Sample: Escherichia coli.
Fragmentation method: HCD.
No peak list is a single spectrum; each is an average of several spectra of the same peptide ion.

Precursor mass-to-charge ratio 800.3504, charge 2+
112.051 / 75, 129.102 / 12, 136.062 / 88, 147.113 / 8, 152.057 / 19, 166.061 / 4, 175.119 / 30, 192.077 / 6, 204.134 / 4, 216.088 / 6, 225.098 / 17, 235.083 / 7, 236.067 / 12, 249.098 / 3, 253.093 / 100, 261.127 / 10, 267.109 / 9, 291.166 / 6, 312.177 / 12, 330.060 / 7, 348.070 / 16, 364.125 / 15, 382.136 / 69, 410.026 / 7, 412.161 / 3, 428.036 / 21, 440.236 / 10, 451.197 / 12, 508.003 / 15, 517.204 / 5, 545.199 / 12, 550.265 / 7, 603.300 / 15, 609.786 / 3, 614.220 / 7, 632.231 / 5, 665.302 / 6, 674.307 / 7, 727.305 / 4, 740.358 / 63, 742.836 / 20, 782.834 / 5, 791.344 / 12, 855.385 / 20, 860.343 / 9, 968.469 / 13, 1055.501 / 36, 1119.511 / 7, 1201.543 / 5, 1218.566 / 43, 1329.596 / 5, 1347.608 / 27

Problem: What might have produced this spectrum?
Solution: DHEYSLDHYQHR
Confidence: confident
Other contenders: none found

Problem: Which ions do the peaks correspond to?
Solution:
ion	m/z
y1	175.119
a2	225.098
b2-H2O	235.083
int HE-H2O	249.098
b2	253.093
int HE	267.109
y2	312.177
b3-H2O	364.125
b3	382.136
y3	440.236
a4	517.204
b4	545.199
y4	603.300
y9²⁺	609.786
b5-H2O	614.220
b5	632.231
y10-H2O²⁺	665.302
y10²⁺	674.307
b6-H2O	727.305
y5	740.358
y11²⁺	742.836
parent-H2O²⁺	791.344
y6	855.385
b7	860.343
y7	968.469
y8	1055.501
y9-NH3	1201.543
y9	1218.566
y10-H2O	1329.596
y10	1347.608

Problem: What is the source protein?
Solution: Protease 2 (ptrB, P24555), residues 270 to 281.

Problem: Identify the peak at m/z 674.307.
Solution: That's y10²⁺ at m/z 674.307, in other words the last 10 residues (EYSLDHYQHR), charge 2+.